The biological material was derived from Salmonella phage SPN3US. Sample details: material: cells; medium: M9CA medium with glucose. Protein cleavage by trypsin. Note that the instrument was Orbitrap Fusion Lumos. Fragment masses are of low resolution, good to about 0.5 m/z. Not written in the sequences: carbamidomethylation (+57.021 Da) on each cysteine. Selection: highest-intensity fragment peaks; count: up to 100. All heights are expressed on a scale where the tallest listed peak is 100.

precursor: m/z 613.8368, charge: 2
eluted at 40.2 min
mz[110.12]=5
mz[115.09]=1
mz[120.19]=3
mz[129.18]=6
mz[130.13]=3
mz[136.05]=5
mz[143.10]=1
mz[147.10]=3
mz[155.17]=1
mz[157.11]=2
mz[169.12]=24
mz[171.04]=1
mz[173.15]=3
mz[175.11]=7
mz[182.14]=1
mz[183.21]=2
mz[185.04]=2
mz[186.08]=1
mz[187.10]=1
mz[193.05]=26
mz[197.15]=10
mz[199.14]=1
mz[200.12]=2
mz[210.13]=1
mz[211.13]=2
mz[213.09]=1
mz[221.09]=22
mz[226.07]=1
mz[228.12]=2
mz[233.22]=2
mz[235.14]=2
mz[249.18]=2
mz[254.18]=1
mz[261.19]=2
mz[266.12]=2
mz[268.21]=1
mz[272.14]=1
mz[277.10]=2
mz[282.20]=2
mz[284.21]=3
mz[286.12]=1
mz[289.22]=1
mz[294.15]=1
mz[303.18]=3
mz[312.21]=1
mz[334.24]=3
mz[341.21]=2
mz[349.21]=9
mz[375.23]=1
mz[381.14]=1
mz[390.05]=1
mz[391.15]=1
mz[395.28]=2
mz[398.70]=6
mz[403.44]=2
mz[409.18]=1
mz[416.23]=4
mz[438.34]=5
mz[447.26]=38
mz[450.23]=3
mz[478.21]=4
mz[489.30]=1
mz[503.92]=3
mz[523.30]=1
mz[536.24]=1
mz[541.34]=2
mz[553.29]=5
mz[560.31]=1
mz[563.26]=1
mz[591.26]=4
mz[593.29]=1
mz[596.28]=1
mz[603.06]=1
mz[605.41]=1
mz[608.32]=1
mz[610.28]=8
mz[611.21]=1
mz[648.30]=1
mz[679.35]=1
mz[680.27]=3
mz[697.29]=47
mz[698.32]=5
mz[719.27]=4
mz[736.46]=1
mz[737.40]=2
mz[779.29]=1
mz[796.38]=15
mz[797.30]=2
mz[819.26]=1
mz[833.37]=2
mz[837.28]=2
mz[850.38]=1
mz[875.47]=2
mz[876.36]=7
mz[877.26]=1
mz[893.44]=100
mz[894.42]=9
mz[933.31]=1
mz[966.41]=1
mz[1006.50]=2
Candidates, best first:
#1 GYIPVSGHLQR: 99%
Chemical formula: C55H87N17O15
Monoisotopic mass: 1225.6568 Da
Cleavages seen: 9 of 10
Identified fragments: 110.12: immonium H, 136.05: immonium Y, 157.11: y_1-H2O, 175.11: y_1, 193.05: a_2, 221.09: b_2, 303.18: y_2, 334.24: b_3, 349.21: y_6(2+), 398.70: y_7(2+), 416.23: y_3, 447.26: y_8(2+), 503.92: y_9(2+), 553.29: y_4, 610.28: y_5, 611.21: y_5 iso1, 680.27: y_6-NH3, 697.29: y_6, 698.32: y_6 iso1, 796.38: y_7, 797.30: y_7 iso1, 875.47: y_8-H2O, 876.36: y_8-NH3, 877.26: y_8-NH3 iso1, 893.44: y_8, 894.42: y_8 iso1, 1006.50: y_9